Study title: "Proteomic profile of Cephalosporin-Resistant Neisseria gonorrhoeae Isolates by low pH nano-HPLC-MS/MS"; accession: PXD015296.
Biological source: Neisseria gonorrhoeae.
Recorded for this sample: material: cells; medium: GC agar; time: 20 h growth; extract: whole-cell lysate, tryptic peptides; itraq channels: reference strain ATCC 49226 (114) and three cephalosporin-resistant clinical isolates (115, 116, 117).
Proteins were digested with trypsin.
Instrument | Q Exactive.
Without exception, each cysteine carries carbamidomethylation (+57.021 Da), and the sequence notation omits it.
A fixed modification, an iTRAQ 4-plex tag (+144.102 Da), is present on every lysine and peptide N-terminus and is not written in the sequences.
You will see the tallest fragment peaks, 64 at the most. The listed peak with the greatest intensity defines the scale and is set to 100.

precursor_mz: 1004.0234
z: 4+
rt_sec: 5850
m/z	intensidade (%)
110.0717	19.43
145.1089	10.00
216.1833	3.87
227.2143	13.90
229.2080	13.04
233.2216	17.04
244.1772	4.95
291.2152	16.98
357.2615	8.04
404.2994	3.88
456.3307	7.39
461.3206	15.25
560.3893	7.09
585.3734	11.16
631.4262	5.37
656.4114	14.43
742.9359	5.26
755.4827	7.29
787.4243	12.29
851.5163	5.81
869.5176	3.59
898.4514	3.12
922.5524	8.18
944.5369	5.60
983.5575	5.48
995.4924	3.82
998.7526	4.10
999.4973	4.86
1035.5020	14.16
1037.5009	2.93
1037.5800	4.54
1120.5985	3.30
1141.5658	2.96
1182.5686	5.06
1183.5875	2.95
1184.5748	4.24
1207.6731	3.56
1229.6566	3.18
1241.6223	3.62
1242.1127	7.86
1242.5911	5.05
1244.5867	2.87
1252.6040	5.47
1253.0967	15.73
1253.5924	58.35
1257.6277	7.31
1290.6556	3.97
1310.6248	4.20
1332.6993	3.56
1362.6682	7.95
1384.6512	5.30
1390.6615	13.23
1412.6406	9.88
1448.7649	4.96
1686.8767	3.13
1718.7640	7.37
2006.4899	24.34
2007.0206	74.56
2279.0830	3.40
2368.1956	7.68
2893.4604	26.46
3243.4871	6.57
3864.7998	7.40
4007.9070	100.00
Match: VLVEAVNNHPDTVLSGALEHSGSEALGLDAGYAVGLK and a sodium ion in place of a proton (+21.982 Da), position not fixed by the fragments (confidence 90%)
Protein: 4-hydroxy-tetrahydrodipicolinate reductase (dapB, Q5F5Y7)
Protein positions: 18-54
Measured neutral mass: 4012.064 Da
Fragment matches:
| m/z | ion |
|---|---|
| 291.2152 | y(1) +K |
| 404.2994 | y(2) +L |
| 461.3206 | y(3) +G |
| 560.3893 | y(4) +V |
| 631.4262 | y(5) +A |
| 851.5163 | y(7) +GY |
| 922.5524 | y(8) +A |
| 1037.5800 | y(9) +D |
| 1207.6731 | y(11) +GL |
| 1686.8767 | y(16) |
| 2368.1956 | y(23) |
| 1184.5748 | y(23) 2+ |
| 1290.6556 | y(25) 2+ +VL |
| 2893.4604 | y(28) +PDT |
| 244.1772 | b(1) +V |
| 357.2615 | b(2) +L |
| 456.3307 | b(3) +V |
| 585.3734 | b(4) +E |
| 656.4114 | b(5) +A |
| 755.4827 | b(6) +V |
| 869.5176 | b(7) +N |
| 983.5575 | b(8) +N |
| 1332.6993 | b(11) +HPD |
| 1120.5985 | b(20) 2+ |
| 898.4514 | b(25) 3+ |
| 1241.6223 | b(36) 3+ |
| 216.1833 | a(1) |
| 110.0717 | immonium H |
| 145.1089 | tag ion |